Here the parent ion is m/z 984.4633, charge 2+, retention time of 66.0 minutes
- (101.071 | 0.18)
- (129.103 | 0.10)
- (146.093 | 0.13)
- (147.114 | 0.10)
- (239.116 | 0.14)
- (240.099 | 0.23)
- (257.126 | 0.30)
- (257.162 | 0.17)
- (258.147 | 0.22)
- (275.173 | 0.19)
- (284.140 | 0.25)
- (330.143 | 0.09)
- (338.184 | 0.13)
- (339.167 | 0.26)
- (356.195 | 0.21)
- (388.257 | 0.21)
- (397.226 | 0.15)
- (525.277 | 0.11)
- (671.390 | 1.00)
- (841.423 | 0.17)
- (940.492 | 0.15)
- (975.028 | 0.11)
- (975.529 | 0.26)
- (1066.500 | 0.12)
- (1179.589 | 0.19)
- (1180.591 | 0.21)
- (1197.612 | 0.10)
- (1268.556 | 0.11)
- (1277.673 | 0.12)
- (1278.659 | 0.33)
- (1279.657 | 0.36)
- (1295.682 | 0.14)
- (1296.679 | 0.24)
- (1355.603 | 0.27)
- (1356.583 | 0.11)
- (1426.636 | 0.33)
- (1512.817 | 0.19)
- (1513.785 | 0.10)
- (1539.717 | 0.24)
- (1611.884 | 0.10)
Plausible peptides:
1) GSQGVIASTMQDAFEVGDR, probability 90%
PTMs: none
Molecular formula: C81H130N24O31S
Calculated monoisotopic mass: 1966.9055 Da
Precursor error: +3.3 ppm
Intensity explained: 16%
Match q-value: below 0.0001
Source protein: Probable NADPH:adrenodoxin oxidoreductase, mitochondrial (ARH1, P48360)
Protein's organism: Saccharomyces cerevisiae
Order not fixed by the main ion series: G1-G4, T9-R19
Ions assigned: [(101.071, "immonium Q"), (330.143, "b4"), (525.277, "b6-NH3"), (1268.556, "y11"), (1355.603, "y12"), (1426.636, "y13"), (1539.717, "y14")]

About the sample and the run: Species: Saccharomyces cerevisiae. Conditions of this sample: material: mitochondria; genotype: wild type; method: Orbitrap Exploris 480, DDA positive mode. The digest was prepared with trypsin. Peptides were fragmented with HCD.